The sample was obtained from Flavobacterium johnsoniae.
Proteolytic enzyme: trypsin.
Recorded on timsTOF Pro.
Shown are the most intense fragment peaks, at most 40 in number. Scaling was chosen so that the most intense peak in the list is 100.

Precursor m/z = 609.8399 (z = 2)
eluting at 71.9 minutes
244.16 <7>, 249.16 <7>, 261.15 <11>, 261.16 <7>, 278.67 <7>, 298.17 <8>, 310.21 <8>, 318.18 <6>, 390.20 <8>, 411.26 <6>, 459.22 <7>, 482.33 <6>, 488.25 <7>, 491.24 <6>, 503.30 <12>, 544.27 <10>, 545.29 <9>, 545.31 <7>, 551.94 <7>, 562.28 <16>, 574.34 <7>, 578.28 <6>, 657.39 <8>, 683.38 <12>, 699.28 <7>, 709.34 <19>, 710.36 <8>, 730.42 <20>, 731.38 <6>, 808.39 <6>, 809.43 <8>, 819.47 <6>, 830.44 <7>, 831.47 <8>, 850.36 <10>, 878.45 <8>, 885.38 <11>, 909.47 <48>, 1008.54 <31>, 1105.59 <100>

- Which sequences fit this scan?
  LPVTVFATENK
Match probability: 0.99

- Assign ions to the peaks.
  261.15,y2
310.21,b3
390.20,y3
411.26,b4
491.24,y4
544.27,y5-H2O
562.28,y5
657.39,b6
709.34,y6
909.47,y8
1008.54,y9
1105.59,y10

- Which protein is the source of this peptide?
  Alpha-2-macroglobulin domain protein (SAMN05444388_101405, A0A1M5GGP9), residues 1312 to 1322 (shared; other genes: 1).

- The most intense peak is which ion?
  Peak m/z 1105.59 -> y10: the last 10 residues (PVTVFATENK), charge 1+.